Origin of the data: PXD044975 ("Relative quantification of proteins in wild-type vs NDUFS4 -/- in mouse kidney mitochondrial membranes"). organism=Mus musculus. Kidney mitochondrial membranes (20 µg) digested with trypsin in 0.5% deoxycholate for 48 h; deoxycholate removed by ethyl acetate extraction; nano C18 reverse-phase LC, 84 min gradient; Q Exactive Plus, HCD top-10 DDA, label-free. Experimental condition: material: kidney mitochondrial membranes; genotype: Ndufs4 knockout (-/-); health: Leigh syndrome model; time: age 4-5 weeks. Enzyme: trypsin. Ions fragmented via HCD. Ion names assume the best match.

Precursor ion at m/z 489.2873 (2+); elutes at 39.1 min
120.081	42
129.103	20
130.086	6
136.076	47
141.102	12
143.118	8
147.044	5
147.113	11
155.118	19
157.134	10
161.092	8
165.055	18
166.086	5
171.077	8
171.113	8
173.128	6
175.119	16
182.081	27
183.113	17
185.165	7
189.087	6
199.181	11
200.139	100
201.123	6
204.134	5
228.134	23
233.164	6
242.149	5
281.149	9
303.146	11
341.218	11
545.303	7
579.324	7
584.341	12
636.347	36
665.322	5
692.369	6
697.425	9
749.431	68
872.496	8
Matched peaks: 136.076 = immonium Y | 182.081 = y1 | 281.149 = y2 | 584.341 = b6 | 697.425 = b7
Candidates, best first:
#1 DKLVGAIVY (prob. 60%)
Neutral mass: 976.560 Da